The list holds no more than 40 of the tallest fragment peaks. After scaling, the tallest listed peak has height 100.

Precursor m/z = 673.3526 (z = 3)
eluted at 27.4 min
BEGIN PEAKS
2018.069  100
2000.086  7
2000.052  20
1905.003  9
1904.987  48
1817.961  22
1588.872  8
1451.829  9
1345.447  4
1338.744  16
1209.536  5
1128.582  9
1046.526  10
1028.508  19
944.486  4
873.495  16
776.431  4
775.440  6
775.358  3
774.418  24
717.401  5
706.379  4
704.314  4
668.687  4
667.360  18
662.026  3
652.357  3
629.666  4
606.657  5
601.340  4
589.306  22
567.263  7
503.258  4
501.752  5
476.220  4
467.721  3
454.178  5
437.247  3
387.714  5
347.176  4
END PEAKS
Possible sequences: {"LSGGDHIHAGTVVGKLEGDR": "90%"}
Modified residues: none; Calculated monoisotopic mass: 2017.0341 Da; Bond coverage: 13 of 19; Protein match: Ribulose bisphosphate carboxylase large chain (rbcL, O03042)
Interpreted peaks:
2018.069,prec+
1904.987,y19+
774.418,y7+
589.306,y5+
1817.961,y18+
1028.508,b11-H2O+
667.360,prec-H2O+++
1338.744,y13+
873.495,y8+
1046.526,b11+
1451.829,y14+
1588.872,y15+
567.263,b6+
387.714,y7++
717.401,y6+
606.657,y18+++
706.379,b15-H2O++
944.486,y19-NH3++
476.220,y4+
601.340,y12++
347.176,y3+
437.247,y8++

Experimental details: Species of origin: Arabidopsis thaliana. Digestion: trypsin. Instrument: timsTOF Pro (fragmentation by CID).